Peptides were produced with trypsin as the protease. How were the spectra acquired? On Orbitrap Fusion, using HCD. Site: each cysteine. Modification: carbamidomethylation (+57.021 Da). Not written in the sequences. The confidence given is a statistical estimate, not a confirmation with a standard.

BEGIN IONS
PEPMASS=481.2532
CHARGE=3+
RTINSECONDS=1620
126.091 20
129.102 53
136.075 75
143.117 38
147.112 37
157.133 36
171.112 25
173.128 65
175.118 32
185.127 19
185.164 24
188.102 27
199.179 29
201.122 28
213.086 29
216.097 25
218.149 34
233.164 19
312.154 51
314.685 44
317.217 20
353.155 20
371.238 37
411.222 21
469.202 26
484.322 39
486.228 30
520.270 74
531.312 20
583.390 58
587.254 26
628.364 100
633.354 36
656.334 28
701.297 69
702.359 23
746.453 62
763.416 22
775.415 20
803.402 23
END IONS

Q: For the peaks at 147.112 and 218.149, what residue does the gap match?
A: Here the gap is 71.037, a match for alanine (A) with its residue mass of 71.037.

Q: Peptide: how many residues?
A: Length: 13 residues.

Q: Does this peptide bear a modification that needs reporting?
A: Modifications to report: none.

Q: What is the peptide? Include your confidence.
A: NTHYANIPDVVAK
P(correct): 0.99

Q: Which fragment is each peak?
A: 129.102 (y1-H2O) | 136.075 (imm. Y) | 147.112 (y1) | 188.102 (a2) | 201.122 (y2-NH3) | 216.097 (b2) | 218.149 (y2) | 312.154 (internal PDV) | 314.685 (y6 2+) | 317.217 (y3) | 353.155 (b3) | 411.222 (internal PDVV) | 531.312 (y5) | 587.254 (b5) | 628.364 (y6) | 701.297 (b6)

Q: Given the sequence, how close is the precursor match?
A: Error in ppm: +1.1 (calculated m/z 481.2527).

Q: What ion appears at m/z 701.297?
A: m/z 701.297 = b6; the first 6 residues (NTHYAN), charge 1+.